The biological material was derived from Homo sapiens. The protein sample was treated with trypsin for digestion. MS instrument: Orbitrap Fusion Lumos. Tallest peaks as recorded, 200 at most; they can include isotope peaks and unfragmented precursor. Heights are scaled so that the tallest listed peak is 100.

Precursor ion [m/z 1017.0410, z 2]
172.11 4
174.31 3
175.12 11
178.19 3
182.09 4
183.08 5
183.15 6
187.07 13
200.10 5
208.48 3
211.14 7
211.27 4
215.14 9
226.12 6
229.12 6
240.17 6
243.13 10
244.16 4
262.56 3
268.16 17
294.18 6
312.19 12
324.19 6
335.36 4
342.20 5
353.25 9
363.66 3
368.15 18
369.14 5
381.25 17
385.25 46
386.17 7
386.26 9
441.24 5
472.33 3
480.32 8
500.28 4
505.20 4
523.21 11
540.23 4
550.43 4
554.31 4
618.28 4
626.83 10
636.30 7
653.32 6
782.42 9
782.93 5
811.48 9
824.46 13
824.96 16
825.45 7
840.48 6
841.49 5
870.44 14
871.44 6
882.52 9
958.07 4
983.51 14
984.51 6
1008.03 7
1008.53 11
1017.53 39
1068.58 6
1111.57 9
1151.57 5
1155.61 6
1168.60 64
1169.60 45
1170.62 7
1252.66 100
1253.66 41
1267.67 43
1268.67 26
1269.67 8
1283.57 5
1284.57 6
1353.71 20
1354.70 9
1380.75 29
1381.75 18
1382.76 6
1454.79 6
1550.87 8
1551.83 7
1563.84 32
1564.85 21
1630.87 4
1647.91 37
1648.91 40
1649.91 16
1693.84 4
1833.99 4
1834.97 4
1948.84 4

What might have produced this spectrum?
  QAGEPGLLVGQINQQDPLR 0.99

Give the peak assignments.
m/z 172.11: a(2)+
m/z 175.12: y(1)+
m/z 182.09: b(2)-H2O+
m/z 183.08: b(2)-NH3+
m/z 183.15: internal PL-CO
m/z 187.07: internal GE
m/z 200.10: b(2)+
m/z 211.14: internal PL
m/z 268.16: internal PGL
m/z 368.15: b(4)-H2O+
m/z 369.14: b(4)-NH3+
m/z 381.25: internal PGLL
m/z 385.25: y(3)+
m/z 386.17: b(4)+
m/z 386.26: y(3)+ iso1
m/z 480.32: internal PGLLV
m/z 500.28: y(4)+
m/z 523.21: b(6)-NH3+
m/z 540.23: b(6)+
m/z 636.30: b(7)-NH3+
m/z 653.32: b(7)+
m/z 824.46: y(15)++
m/z 824.96: y(15)++ iso1
m/z 825.45: y(15)++ iso2
m/z 870.44: y(7)+
m/z 871.44: y(7)+ iso1
m/z 983.51: y(8)+
m/z 1008.03: precursor-H2O++
m/z 1008.53: precursor-NH3++
m/z 1111.57: y(9)+
m/z 1151.57: y(10)-NH3+
m/z 1168.60: y(10)+
m/z 1169.60: y(10)+ iso1
m/z 1267.67: y(11)+
m/z 1268.67: y(11)+ iso1
m/z 1269.67: y(11)+ iso2
m/z 1380.75: y(12)+
m/z 1381.75: y(12)+ iso1
m/z 1382.76: y(12)+ iso2
m/z 1550.87: y(14)+
m/z 1630.87: y(15)-NH3+
m/z 1647.91: y(15)+
m/z 1648.91: y(15)+ iso1
m/z 1649.91: y(15)+ iso2
m/z 1833.99: y(17)+

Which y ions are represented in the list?
y1, y3, y4, y7, y8, y9, y10, y11, y12, y14, y15 and y17.

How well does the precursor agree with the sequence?
The calculated value is m/z 1017.0424, and the resulting error is -1.3 ppm.